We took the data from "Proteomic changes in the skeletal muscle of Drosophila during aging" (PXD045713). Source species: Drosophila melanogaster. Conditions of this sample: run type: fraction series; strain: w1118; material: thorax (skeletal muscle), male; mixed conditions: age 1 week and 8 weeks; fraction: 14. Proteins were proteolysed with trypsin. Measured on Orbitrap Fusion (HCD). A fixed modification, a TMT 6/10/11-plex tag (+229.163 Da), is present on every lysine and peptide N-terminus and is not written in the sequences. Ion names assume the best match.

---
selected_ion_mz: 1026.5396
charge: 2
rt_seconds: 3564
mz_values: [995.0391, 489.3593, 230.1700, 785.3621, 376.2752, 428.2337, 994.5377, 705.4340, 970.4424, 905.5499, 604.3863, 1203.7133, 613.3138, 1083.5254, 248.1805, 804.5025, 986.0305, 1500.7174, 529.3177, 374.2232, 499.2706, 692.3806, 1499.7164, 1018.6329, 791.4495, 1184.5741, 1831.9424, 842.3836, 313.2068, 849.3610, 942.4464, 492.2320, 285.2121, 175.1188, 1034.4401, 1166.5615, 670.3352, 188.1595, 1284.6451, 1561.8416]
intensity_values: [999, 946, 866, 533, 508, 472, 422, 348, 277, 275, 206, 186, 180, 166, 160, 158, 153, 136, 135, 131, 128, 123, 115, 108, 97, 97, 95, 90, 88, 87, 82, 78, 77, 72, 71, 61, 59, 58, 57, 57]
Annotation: y1 = 376.28, y2 = 489.36, y3 = 604.39, y4 = 705.43, y5 = 804.50, y6 = 905.55, y7 = 1018.63, y9 = 1203.71, b2 = 492.23, b6 = 849.36, b8 = 1034.44, b2-64 = 428.23, b3-64 = 499.27, b4-64 = 613.31, b5-64 = 670.34, b6-64 = 785.36, b7-64 = 842.38, b8-64 = 970.44, b9-64 = 1083.53, b10-64 = 1184.57, b13-64 = 1499.72, precursor-64^2 = 994.54, cleaved tag = 230.17, b13-64 iso1 = 1500.72
Call: M(+15.99)DANGDGQITVTDLK, 99%
PTMs: oxidation on M1
Calculated mass: 2051.0611 Da
Mass error: +1.7 ppm
Intensity explained: 73%
Cleavages seen: 9 of 14
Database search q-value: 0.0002
Protein match: MIP06012p (CG10135, Q9VG26)
Stretches of unproven order: M1-D2, A3-D6, G7-Q8